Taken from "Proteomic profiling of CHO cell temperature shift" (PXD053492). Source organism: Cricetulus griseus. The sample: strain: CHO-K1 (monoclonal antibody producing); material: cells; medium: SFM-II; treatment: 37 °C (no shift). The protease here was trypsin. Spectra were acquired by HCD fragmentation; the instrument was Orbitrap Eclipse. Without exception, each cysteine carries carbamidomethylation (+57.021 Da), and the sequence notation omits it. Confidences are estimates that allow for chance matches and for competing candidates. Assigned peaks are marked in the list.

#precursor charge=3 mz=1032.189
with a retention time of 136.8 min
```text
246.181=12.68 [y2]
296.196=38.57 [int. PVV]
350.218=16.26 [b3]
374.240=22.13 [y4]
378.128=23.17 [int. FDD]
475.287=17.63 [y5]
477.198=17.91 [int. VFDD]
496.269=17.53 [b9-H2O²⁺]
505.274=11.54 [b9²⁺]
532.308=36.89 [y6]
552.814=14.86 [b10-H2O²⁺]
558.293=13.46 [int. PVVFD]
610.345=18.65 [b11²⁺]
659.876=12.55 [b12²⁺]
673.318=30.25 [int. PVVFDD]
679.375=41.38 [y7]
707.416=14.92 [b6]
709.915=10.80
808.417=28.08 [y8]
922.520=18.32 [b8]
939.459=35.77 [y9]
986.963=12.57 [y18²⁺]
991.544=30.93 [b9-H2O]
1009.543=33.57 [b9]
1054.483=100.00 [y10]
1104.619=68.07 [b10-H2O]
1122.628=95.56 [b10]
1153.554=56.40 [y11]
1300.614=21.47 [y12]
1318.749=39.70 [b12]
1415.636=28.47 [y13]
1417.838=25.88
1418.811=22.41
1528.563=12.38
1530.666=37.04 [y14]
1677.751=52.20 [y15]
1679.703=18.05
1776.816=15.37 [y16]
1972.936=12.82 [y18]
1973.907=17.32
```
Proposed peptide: VIHPFLSQSLPVVFDDFVDMEFGTGAVK
How sure: 99%
Modified residues: none
Monoisotopic mass: 3093.5521 Da
Cleavages seen: 20 of 27
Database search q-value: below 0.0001
Order taken from the database: V1-H3, P4-L6, S7-Q8, G25-A26, V27-K28